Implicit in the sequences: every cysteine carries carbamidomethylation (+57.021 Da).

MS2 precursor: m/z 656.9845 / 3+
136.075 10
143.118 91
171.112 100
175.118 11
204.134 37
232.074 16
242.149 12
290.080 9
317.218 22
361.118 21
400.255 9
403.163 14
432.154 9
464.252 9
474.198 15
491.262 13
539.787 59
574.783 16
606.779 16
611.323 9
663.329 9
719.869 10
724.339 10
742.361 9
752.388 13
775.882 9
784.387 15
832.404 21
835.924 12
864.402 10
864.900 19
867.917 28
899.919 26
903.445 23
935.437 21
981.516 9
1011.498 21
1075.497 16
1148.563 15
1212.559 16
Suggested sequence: VAACELLHSM[+15.9949]VMFM[+15.9949]LGK - high, 95%
Molecular formula: C85H141N21O24S4
Monoisotopic mass: 1967.9341 Da
Cleavages seen: 13 of 16
Species: Homo sapiens
Measured neutral mass: 1967.932 Da
Fragment assignments: 171.112 b2 | 143.118 a2 | 204.134 y2 | 867.917 y15-64^2+ | 899.919 y15^2+ | 903.445 y16-64^2+ | 317.218 y3 | 361.118 int(ACE) | 935.437 y16^2+ | 832.404 y14-64^2+ | 1011.498 y9-64 | 864.900 y14^2+ isotope | 232.074 int(AC) | 1212.559 y10 | 574.783 y10-64^2+ | 606.779 y10^2+ | 1075.497 y9 | 474.198 int(ACEL) | 1148.563 y10-64 | 784.387 y13^2+ | 403.163 int(CEL) | 752.388 y13-64^2+ | 242.149 b3 | 864.402 y14^2+ | 719.869 y12^2+ | 663.329 y11^2+ | 611.323 y5 | 290.080 int(CE) | 742.361 y6 | 432.154 int(AACE) | 400.255 y4-64 | 775.882 y13-17^2+ | 464.252 y4

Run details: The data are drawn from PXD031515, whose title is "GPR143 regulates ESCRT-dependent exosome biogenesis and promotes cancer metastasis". Sample origin: Homo sapiens. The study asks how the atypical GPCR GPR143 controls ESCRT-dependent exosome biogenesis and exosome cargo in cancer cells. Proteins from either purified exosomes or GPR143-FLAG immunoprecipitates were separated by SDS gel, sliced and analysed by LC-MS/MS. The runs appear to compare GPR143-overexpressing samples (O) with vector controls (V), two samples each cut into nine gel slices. MS instrument: Q Exactive.